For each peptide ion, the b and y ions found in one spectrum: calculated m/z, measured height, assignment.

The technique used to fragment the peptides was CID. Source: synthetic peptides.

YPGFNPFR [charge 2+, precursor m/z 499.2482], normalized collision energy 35
261.123	6	b2
318.145	2	b3
417.716	100	y7++
419.240	16	y3
465.213	4	b4
533.283	14	y4
579.256	3	b5
680.352	5	y5
737.373	31	y6
834.426	6	y7

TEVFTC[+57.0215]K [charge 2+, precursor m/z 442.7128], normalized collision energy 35
231.098	49	b2
307.143	1	y2
327.668	2	y5++
330.166	20	b3
408.191	12	y3
477.234	2	b4
555.260	40	y4
654.328	100	y5
783.371	1	y6

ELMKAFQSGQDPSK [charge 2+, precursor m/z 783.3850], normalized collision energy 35
243.134	3	b2
331.198	62	y3
359.672	3	y7++
374.174	6	b3
446.225	6	y4
502.269	12	b4
573.307	19	b5
574.283	6	y5
596.801	25	y11++
631.305	12	y6
662.322	38	y12++
710.332	6	b13++
718.337	50	y7
720.375	19	b6
846.395	16	y8
848.433	12	b7
935.466	6	b8
993.464	62	y9
1064.501	81	y10
1120.546	6	b10
1192.596	12	y11
1235.573	100	b11
1419.657	3	b13

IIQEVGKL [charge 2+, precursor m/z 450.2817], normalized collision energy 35
132.102	4	y1
227.175	34	b2
260.197	4	y2
317.218	15	y3
337.198	17	y6++
355.234	15	b3
384.734	39	b7++
393.740	10	y7++
416.287	10	y4
484.277	8	b4
545.329	25	y5
583.345	17	b5
640.366	15	b6
673.388	100	y6
768.461	27	b7
786.472	6	y7

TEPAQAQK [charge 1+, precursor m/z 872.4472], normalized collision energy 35
328.150	1	b3
346.208	5	y3
474.267	3	y4
527.246	2	b5
545.304	2	y5
598.283	6	b6
642.357	100	y6
726.342	5	b7

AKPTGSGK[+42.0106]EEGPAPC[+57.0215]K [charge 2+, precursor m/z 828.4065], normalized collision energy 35
404.196	13	y3
572.286	2	y5
629.308	8	y6
728.840	100	y14++
758.350	4	y7
769.420	1	b8
792.888	2	y15++
887.393	3	y8
898.463	2	b9
1027.505	5	b10
1057.498	1	y9
1084.527	1	b11
1114.520	4	y10
1201.552	2	y11
1252.617	11	b13
1258.573	5	y12
1359.621	2	y13
1456.674	7	y14